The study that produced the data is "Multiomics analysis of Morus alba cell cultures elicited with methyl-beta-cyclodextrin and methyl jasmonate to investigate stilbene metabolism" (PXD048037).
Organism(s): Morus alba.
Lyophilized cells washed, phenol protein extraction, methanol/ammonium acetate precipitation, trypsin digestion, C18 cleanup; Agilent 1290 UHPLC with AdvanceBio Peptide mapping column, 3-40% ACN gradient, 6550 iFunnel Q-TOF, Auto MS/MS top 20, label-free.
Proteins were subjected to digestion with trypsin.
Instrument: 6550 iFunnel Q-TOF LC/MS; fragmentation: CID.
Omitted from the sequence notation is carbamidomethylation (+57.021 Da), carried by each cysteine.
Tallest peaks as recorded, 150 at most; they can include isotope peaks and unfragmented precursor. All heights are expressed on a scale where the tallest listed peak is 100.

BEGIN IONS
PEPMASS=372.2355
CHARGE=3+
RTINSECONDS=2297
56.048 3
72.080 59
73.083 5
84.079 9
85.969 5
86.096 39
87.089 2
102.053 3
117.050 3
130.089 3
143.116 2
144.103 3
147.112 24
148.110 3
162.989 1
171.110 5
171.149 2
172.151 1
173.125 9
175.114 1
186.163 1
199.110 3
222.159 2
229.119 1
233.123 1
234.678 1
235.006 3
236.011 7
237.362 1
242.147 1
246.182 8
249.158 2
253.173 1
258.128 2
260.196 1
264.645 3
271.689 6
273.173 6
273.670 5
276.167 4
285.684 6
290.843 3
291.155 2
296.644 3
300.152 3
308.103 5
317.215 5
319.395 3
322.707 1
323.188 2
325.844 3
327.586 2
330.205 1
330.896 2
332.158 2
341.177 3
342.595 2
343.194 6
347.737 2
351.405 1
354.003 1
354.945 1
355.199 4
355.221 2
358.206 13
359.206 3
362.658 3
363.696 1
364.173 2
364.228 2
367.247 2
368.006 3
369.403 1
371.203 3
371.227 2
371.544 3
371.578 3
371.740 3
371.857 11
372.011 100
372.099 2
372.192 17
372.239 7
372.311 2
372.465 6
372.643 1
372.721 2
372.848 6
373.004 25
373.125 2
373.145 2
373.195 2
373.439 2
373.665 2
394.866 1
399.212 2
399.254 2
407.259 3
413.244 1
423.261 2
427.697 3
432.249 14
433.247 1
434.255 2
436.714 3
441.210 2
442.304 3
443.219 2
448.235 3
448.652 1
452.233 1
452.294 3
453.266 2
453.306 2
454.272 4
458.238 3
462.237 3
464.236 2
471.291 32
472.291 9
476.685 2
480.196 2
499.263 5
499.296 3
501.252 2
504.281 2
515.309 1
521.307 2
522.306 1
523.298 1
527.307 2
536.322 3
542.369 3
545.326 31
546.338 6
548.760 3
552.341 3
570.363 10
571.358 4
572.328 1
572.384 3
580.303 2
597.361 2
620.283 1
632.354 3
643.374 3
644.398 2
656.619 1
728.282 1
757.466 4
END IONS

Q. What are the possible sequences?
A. KTQLVLDAVK (prob. 0.99)

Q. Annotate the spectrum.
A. imm(V) = 72.080, imm(L/I) = 86.096, b4 = 471.291, y5 = 545.326, y1 = 147.112, y4 = 432.249, b3 = 358.206, b5 = 570.363, b4 iso1 = 472.291, y2 = 246.182, b5++ = 285.684, y5++ = 273.173, imm(V) iso1 = 73.083, y3 = 317.215, y7 = 757.466, b4-NH3 = 454.272, a5 = 542.369, int. LDA = 300.152, b5-H2O = 552.341, b3 iso1 = 359.206, b3-NH3 = 341.177, y5-H2O = 527.307, y6 = 644.398, int. QL = 242.147, int. LD = 229.119, y6++ = 322.707

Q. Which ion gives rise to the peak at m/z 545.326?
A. At m/z 545.326: y5, corresponding to the last 5 residues (LDAVK), charge 1+.

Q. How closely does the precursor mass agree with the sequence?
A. m/z calculated: 372.2325. Resulting error: +8.0 ppm.

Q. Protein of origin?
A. Putative oxidoreductase (L484_016457, W9R5M8, Morus notabilis), residues 337 to 346; it is shared, with other genes numbering 1.

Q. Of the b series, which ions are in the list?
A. b3, b4 and b5.